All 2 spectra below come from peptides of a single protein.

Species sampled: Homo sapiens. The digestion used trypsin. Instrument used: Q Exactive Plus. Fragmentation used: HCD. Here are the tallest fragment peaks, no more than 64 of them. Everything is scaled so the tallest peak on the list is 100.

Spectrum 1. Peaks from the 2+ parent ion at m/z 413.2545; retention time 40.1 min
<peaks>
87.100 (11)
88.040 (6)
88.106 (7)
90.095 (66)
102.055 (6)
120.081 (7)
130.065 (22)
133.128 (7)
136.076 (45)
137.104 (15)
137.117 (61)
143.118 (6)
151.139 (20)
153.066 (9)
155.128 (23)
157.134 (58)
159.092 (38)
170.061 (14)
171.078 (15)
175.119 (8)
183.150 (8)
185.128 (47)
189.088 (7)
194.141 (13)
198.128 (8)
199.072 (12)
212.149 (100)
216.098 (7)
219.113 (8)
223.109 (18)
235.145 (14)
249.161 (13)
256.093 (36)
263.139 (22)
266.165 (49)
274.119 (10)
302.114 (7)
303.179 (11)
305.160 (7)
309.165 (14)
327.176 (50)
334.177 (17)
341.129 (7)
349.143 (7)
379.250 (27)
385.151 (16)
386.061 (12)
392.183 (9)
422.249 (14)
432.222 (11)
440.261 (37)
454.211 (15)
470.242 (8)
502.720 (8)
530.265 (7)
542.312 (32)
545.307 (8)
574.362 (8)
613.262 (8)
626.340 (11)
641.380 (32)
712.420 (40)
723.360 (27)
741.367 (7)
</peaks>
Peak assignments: {"imm. D": 88.040, "y1-H2O": 133.128, "imm. Y": 136.076, "y1": 151.139, "a2": 157.134, "b2": 185.128, "y2": 266.165, "internal-AVY": 334.177, "y3": 379.250, "internal-YID": 392.183, "y4": 542.312, "y5": 641.380, "y6": 712.420}
Likeliest peptide: LAVYIDK(+4)
Match probability: 99%
Competing matches: none

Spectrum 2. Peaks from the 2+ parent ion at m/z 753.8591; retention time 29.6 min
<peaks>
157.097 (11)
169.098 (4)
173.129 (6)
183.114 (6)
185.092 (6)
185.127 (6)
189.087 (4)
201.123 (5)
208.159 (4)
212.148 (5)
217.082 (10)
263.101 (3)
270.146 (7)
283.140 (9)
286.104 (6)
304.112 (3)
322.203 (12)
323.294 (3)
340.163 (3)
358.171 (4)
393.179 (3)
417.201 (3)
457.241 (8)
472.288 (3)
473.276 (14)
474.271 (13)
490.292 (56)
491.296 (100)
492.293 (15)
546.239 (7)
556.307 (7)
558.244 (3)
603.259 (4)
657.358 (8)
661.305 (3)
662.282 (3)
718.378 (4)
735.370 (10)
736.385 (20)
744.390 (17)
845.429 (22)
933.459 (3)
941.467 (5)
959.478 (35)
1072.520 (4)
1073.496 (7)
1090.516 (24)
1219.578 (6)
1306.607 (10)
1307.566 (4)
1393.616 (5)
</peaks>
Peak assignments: {"a2": 173.129, "b2-H2O": 183.114, "y1": 185.127, "b2": 201.123, "b3-H2O": 270.146, "internal-SSE-H2O": 286.104, "internal-SSE": 304.112, "b4": 417.201, "y4": 457.241, "y5": 556.307, "y6": 657.358, "b6": 662.282, "y7": 744.390, "y8": 845.429, "y9-H2O": 941.467, "y9": 959.478, "y10-H2O": 1072.520, "y10-NH3": 1073.496, "y10": 1090.516, "y11": 1219.578, "y12": 1306.607, "y13": 1393.616}
Likeliest peptide: LSSEMNTSTVNSAR(+10)
Match probability: 99%
Competing matches: none

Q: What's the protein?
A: Lamin-B1 (LMNB1, P20700).

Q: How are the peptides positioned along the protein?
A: LAVYIDK (43-49), LSSEMNTSTVNSAR (277-290).

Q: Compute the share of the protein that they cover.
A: The coverage comes to 21 of 586 residues, or 4%.